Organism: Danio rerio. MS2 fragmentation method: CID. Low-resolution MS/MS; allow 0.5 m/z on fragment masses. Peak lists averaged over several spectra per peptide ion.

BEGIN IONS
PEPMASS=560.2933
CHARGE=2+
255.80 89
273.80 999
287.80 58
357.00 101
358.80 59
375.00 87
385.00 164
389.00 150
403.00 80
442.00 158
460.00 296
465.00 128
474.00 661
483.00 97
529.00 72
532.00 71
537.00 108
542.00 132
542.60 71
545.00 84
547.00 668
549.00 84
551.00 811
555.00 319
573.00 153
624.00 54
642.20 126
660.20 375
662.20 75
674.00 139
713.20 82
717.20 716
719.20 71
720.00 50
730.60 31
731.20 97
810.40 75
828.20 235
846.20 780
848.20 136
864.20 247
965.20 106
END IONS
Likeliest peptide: GPTFGLSADVR
Reliability: 99%
Modified residues: none | Formula: C49H78N14O16 | Calculated monoisotopic mass: 1118.5720 Da | Share of listed intensity explained: 76% | Cleavages seen: 7 of 10 | Stretches of unproven order: G1-P2, S7-A8, V10-R11
Annotated peaks: 255.80 b3, 273.80 y5(2+) or y2, 375.00 a4, 385.00 b4-H2O, 389.00 y3, 403.00 b4, 442.00 b5-H2O or y4-H2O, 460.00 y4 or b5, 483.00 y9(2+), 529.00 y5-H2O, 547.00 y5, 551.00 precursor-H2O(2+), 555.00 b6-H2O, 573.00 b6, 642.20 y6-H2O or b7-H2O, 660.20 y6, 713.20 b8-H2O, 717.20 y7, 731.20 b8, 828.20 b9-H2O, 846.20 b9, 864.20 y8, 965.20 y9